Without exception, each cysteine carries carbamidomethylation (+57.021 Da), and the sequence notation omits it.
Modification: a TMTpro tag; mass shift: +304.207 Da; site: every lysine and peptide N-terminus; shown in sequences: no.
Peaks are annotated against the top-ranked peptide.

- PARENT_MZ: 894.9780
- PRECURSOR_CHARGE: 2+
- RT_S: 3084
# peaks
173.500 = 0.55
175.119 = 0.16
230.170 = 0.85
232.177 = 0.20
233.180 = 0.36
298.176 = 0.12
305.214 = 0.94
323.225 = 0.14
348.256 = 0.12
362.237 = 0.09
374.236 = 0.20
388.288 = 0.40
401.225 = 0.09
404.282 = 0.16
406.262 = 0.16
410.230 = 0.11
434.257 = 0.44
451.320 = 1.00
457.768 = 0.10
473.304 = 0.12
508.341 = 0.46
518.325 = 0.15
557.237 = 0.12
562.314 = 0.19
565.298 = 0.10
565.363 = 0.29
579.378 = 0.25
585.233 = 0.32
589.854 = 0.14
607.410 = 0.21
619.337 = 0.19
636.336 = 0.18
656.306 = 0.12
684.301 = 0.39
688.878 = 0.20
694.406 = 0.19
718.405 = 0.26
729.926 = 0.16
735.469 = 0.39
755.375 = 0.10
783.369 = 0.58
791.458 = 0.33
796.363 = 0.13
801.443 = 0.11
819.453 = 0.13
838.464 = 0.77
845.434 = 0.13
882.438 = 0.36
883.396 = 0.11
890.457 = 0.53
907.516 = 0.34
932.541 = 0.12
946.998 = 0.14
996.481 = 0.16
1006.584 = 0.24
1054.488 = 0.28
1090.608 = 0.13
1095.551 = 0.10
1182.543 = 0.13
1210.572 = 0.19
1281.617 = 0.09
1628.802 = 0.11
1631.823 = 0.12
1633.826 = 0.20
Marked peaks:
mz,ion
451.320,y1 +K
579.378,y2 +Q
694.406,y3 +D
434.257,b1 +E
565.298,b2 +M
636.336,b3 +A
796.363,b4 +C
883.396,b5 +S
996.481,b6 +I
1095.551,b7 +V
1210.572,b8 +D
406.262,a1
305.214,intact tag
Best hit: EMACSIVDQK
Probability correct: 99%
PTMs: only the fixed ones | Calculated monoisotopic mass: 1787.9407 Da | Explained intensity: 24% | Bond coverage: 9 of 9 | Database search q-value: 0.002 | Protein's organism: Rattus norvegicus | Observed mass: 1787.941 Da

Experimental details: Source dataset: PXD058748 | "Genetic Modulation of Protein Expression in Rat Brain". The sample material stems from Rattus norvegicus. The sample: material: whole brain. For digestion, trypsin was used. Instrument: Orbitrap Fusion (fragmentation by HCD).